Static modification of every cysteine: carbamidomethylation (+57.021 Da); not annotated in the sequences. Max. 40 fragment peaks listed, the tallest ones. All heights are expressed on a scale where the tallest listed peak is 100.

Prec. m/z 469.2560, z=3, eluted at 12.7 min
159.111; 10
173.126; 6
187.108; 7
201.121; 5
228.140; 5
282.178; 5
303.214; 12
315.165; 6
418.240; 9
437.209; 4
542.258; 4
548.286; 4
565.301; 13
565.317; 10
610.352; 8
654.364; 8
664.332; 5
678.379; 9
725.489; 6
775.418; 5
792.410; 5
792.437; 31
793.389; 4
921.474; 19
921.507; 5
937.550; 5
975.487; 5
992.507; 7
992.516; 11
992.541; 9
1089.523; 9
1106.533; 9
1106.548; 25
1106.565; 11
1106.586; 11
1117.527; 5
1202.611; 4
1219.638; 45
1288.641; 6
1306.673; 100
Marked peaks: y2 +RK 303.214, y3 +D 418.240, y6 +NLF 792.437, y7 +E 921.474, y8 +A 992.516, y9 +N 1106.565, y10 +L 1219.638, y11 +S 1306.673, b2 +VS 187.108, y4-17 548.286, y8-17 975.487, y9-17 1089.523, y10-17 1202.611, b3-18 282.178, a2 159.111, int(SL) 201.121, int(SLN) 315.165
Proposed peptide: VSLNAENLFDRK - 0.99
Modifications: none
Formula: C61H100N18O20
Precursor error: +7.1 ppm
Share of listed intensity explained: 63%
Cleavages seen: 8 of 11
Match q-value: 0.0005
Observed mass: 1404.746 Da

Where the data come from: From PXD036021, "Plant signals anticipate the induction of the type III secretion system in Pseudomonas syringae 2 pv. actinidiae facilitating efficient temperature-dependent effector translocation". In terms of species, the sample is from Pseudomonas syringae. The sample: material: culture supernatant (secretome); medium: hrp-inducing minimal medium (HIM). Protease for the digest: trypsin. Instrument | TripleTOF 5600.